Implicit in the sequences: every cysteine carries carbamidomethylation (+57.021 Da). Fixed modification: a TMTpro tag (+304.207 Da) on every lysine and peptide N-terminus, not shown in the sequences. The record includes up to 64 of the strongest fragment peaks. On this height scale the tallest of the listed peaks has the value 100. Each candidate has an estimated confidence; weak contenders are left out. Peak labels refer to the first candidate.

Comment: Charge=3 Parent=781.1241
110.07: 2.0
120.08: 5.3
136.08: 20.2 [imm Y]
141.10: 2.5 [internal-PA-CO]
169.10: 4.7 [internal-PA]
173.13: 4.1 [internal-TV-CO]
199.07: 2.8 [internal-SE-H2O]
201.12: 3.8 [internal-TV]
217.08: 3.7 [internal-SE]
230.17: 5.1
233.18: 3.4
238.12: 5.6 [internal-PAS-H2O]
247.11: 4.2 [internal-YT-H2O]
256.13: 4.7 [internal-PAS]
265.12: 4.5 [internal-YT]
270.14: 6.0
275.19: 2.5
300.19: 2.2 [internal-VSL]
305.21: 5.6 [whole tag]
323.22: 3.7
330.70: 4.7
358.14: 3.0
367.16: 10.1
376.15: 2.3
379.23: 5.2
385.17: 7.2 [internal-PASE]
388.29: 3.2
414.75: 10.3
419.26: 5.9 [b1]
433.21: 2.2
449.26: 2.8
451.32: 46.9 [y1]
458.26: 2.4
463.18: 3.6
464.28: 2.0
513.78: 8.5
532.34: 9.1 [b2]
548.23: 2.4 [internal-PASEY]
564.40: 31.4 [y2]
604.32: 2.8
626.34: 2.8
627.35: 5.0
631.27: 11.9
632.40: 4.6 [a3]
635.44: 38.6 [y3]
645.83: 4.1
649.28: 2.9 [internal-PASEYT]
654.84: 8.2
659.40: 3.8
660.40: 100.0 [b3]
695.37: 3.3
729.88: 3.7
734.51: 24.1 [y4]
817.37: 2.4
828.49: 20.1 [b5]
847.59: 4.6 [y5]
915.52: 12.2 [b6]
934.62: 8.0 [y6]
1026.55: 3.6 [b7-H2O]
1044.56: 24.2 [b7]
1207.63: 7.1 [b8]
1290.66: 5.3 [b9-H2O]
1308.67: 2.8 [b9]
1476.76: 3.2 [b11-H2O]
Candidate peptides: {"NLQPASEYTVSLVAIK": "99%"}
Mass error: -1.9 ppm | Explained intensity: 76% | Bond coverage: 14 of 15

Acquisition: Sample: Homo sapiens. The peptides come from proteins digested with trypsin. Fragmentation: HCD; instrument: Orbitrap Exploris 480.